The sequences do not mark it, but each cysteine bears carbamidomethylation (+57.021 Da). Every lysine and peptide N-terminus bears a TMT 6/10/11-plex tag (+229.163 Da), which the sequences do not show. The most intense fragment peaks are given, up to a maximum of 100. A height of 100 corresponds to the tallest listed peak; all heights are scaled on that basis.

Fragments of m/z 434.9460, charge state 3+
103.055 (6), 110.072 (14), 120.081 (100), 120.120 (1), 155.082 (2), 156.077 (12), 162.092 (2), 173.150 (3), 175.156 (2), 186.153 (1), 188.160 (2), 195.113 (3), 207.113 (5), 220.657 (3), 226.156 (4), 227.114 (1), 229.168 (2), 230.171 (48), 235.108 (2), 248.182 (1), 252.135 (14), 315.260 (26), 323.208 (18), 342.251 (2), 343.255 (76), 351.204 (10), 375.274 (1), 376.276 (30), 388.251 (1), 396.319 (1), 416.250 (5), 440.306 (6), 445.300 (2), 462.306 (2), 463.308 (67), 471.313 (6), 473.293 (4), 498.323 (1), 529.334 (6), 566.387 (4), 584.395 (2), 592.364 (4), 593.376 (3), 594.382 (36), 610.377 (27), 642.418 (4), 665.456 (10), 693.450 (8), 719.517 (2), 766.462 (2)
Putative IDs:
#1 IPPGVFSK: 99%
Mods: only the fixed ones; Chemical formula: C57[13C]8H105N11[15N]2O14; Theoretical neutral mass: 1301.8113 Da; Mass error: +3.7 ppm; Share of listed intensity explained: 81%; Protein match: Prolargin (PRELP, P51888); Position in protein: 186-193; Precursor neutral mass: 1301.816 Da; Stretches of unproven order: none
Fragment ions: 120.081 immonium F, 343.255 b_1, 463.308 y_2, 230.171 tag ion, 594.382 b_4, 376.276 y_1, 610.377 y_3, 315.260 a_1, 252.135 PPG internal, 665.456 a_5, 351.204 PPGV internal, 693.450 b_5, 440.306 b_2, 207.113 FS-CO internal, 566.387 a_4, 592.364 y_3-H2O, 195.113 PP internal, 155.082 PG internal, 766.462 y_5, 445.300 y_2-H2O, 235.108 FS internal

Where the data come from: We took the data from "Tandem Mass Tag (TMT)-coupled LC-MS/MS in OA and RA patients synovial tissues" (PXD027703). The sample is from Homo sapiens. Conditions of this sample: run type: fraction series; material: synovial tissue; mixed groups: rheumatoid arthritis pools and osteoarthritis pools; extract: high pH reversed-phase peptide fraction. Proteolysis was carried out with trypsin. The fragmentation method was HCD, and the measurements were made on Q Exactive.